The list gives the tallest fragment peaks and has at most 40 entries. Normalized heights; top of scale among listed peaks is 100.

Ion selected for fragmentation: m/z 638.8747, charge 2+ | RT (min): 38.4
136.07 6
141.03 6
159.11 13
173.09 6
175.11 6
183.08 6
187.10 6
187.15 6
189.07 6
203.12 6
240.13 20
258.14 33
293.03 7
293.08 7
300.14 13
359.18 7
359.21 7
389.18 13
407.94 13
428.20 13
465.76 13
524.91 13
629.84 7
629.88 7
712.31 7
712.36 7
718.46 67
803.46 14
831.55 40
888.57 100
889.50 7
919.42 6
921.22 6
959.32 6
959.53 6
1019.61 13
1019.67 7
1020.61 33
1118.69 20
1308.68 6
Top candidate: ASVMGLGFLLIR
Chance of being right: 0.90
Bond coverage: 5 of 11
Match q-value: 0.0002
Order taken from the database: A1-S2, G7-R12
Interpreted peaks:
- b3-H2O, 240.13
- b3, 258.14
- internal MGLG, 359.18
- b5-H2O, 428.20
- precursor-H2O++, 629.88
- y6, 718.46
- y7, 831.55
- y8, 888.57
- y9, 1019.61
- y10, 1118.69

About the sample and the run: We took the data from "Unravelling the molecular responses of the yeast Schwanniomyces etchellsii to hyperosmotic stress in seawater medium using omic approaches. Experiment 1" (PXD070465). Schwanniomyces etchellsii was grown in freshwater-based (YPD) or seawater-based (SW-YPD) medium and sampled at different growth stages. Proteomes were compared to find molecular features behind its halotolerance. Sample conditions: organism: Schwanniomyces etchellsii; strain: CECT 11406; material: yeast cells. Cleaved with trypsin. Analysis was carried out on TripleTOF 6600+.